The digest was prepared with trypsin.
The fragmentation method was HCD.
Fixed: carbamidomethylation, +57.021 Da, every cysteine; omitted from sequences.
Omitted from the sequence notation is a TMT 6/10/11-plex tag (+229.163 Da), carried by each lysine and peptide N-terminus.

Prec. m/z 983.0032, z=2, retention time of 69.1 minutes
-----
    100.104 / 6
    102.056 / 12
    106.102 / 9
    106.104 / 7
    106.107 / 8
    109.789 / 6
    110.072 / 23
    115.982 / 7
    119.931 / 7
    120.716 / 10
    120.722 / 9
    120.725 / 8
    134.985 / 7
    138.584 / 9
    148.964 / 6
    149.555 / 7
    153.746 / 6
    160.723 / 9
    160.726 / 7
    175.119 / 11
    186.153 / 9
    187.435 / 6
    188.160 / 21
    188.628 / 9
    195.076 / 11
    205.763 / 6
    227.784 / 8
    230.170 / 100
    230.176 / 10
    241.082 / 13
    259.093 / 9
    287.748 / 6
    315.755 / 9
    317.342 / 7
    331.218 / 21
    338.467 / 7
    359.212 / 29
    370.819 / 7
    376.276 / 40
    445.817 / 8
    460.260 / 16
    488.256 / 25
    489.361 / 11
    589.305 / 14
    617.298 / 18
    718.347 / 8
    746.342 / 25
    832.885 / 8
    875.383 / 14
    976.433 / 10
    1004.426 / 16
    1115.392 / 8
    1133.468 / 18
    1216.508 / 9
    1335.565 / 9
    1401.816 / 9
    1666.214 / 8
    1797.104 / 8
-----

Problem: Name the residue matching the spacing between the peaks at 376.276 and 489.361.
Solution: The two peaks differ by 113.085; this matches leucine or isoleucine (L/I), residue mass 113.084.

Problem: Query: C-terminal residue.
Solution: Lysine (K)

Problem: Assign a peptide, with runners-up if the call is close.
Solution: EEEEEEETEIIK
Est. probability: 99%

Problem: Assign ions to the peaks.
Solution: immonium E (102.056) | whole tag (230.170) | a1 (331.218) | b1 (359.212) | y1 (376.276) | a2 (460.260) | b2 (488.256) | y2 (489.361) | a3 (589.305) | b3 (617.298) | a4 (718.347) | b4 (746.342) | b5 (875.383) | a6 (976.433) | b6 (1004.426) | b7 (1133.468) | b8-18 (1216.508)

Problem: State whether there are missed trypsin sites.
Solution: No missed cleavages.